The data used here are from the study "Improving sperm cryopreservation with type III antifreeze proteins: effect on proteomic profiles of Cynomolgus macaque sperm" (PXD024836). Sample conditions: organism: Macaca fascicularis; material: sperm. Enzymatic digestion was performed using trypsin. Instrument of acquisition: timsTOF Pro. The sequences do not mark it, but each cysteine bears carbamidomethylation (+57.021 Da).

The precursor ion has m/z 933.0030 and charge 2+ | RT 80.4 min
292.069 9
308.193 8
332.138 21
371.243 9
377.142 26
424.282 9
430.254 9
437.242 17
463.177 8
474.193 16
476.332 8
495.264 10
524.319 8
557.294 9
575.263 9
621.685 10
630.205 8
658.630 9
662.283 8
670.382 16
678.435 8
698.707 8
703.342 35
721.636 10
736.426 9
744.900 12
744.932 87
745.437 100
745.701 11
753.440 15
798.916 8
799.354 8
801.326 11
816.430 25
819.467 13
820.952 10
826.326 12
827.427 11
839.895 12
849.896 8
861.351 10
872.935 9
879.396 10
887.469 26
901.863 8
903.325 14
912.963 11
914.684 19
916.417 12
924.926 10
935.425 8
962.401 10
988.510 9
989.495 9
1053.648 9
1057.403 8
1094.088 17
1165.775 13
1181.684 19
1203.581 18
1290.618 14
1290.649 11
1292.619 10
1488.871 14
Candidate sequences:
#1 NDFPPIEGVLLLGEPVR - 90%
Error: -9.6 ppm | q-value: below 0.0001
Assigned peaks:
308.193 → int(PPI)
371.243 → y3
377.142 → b3
474.193 → b4
557.294 → y5
670.382 → y6
736.426 → y14-NH3++
744.932 → y14++
745.437 → y14++ 13C
1181.684 → y11
1488.871 → y14
Likely co-fragmented peptide: AVCMLSNTTAIAEAWAR/2 at m/z 932.94, with b5 575.263, y6 703.342, y7 816.430, y8 887.469, y9 988.510